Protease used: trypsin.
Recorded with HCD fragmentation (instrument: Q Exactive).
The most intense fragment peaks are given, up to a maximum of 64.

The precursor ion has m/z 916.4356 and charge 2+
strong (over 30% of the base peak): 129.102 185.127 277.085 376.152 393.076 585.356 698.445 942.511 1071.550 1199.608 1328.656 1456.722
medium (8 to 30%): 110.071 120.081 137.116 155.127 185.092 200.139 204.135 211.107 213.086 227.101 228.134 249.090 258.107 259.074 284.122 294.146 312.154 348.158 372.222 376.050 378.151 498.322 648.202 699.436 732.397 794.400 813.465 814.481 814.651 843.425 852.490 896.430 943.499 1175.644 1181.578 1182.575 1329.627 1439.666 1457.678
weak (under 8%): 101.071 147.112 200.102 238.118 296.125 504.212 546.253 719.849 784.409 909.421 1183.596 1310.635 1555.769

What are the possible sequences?
M[Oxidation]EVQEQEEDISSLIR[Label:13C(6)15N(4)] [99%]

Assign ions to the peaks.
imm(Q) (101.071) | y1 (185.127) | int(VQ-CO) (200.139) | b2-CH4SO (213.086) | int(VQ) (228.134) | a2 (249.090) | int(QE) (258.107) | b2-H2O (259.074) | b2 (277.085) | b3-CH4SO (312.154) | a3 (348.158) | b3 (376.152) | y4 (498.322) | b4 (504.212) | y5 (585.356) | y6 (698.445) | y12-H2O++ (719.849) | y7 (813.465) | y8 (942.511) | y9 (1071.550) | y10-NH3 (1182.575) | y10 (1199.608) | y11-H2O (1310.635) | y11 (1328.656) | y12-NH3 (1439.666) | y12 (1456.722) | y13 (1555.769)

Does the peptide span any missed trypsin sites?
No site was missed.

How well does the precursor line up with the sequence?
Computed m/z 916.4345, giving +1.2 ppm error.

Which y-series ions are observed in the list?
y1, y4, y5, y6, y7, y8, y9, y10, y11, y12 and y13.